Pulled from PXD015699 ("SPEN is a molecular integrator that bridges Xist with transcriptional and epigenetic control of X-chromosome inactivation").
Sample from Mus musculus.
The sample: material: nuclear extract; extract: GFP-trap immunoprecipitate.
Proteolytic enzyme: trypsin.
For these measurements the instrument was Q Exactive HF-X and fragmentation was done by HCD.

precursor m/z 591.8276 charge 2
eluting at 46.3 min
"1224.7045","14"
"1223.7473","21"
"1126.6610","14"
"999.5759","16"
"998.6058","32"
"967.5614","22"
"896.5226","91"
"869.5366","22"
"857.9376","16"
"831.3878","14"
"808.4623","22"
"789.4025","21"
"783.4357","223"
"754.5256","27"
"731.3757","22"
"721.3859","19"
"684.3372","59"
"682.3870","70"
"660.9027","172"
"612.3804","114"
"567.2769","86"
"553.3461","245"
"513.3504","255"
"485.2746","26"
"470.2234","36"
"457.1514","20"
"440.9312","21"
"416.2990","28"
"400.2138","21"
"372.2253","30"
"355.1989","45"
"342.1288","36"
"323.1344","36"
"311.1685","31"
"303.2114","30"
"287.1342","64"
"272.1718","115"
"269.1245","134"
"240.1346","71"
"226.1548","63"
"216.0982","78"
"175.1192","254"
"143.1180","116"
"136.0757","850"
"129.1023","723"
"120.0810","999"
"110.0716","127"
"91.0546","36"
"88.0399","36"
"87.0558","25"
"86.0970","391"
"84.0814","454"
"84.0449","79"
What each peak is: 86.0970 immonium L/I | 175.1192 y1 | 553.3461 y5 | 783.4357 y7 | 269.1245 b4-H2O | 272.1718 y2 | 896.5226 y8 | 84.0449 immonium E-H2O | 216.0982 b3 | 682.3870 y6 | 287.1342 b4 | 967.5614 y9
Ranked matches:
  GASALTEPLAPR | 99%
Modifications: none
Molecular formula: C51H87N15O17
Precursor error: +0.2 ppm
Bonds covered: 7 of 11
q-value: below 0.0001
Protein's organism: Mus musculus
Measured neutral mass: 1181.641 Da
Order taken from the database: G1-S3, P8-A10